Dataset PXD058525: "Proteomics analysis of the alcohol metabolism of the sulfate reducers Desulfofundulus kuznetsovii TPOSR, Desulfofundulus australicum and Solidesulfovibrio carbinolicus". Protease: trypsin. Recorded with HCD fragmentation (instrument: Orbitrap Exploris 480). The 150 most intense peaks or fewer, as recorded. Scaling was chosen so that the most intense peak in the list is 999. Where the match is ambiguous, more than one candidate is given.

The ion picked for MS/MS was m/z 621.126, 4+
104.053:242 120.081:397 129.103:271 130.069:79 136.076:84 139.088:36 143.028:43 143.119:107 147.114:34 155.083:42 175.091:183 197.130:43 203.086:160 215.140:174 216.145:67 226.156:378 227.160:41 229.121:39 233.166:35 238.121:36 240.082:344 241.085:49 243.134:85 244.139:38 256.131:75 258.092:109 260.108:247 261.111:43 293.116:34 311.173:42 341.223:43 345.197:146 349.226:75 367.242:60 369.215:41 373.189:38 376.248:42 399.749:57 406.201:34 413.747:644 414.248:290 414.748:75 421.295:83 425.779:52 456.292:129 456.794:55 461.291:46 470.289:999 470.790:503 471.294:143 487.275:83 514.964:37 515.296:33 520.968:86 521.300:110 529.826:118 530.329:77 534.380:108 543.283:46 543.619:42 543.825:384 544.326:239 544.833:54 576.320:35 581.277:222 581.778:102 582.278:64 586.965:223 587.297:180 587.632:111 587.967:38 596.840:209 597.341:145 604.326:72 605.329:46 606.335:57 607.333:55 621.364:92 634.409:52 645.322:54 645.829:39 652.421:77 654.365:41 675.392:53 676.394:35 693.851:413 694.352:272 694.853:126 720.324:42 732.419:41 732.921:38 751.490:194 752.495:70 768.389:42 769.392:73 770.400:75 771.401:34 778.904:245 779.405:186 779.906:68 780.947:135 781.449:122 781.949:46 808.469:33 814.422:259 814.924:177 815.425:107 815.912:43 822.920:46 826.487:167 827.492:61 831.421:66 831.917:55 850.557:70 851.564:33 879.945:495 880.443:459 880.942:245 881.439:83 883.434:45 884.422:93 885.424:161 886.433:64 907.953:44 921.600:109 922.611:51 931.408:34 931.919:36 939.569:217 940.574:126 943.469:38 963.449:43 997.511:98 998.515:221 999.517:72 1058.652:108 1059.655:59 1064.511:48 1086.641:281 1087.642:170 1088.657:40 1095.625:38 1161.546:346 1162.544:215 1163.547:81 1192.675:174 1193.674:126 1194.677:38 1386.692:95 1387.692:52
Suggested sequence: LRPALTVVAPGTLPPQIRPIEDK
Chance of being right: 90%
Modified residues: none
Chemical formula: C113H193N31O31
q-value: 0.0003
From protein: Phenylacetate--CoA ligase family protein (C3Y92_07680, A0A4P6HKR7)
Peaks accounted for: 129.103 [y1-H2O] | 596.840 [y10²⁺] | 751.490 [b7] | 1192.675 [y10] | 597.341 [y10²⁺ iso1] | 780.947 [y14²⁺] | 1193.674 [y10 iso1] | 781.449 [y14²⁺ iso1] | 529.826 [b11-NH3²⁺] | 521.300 [y14³⁺ iso1] | 921.600 [b9] | 1058.652 [b11-NH3] | 520.968 [y14³⁺] | 530.329 [b11-NH3²⁺ iso1] | 652.421 [b6] | 752.495 [b7 iso1] | 850.557 [b8] | 367.242 [b3] | 1059.655 [b11-NH3 iso1] | 425.779 [b8²⁺] | 634.409 [b6-H2O] | 922.611 [b9 iso1] | 781.949 [y14²⁺ iso2] | 376.248 [b7²⁺] | 732.419 [y13²⁺] | 1095.625 [y9] | 1194.677 [y10 iso2] | 732.921 [y13²⁺ iso1] | 147.114 [y1] | 851.564 [b8 iso1]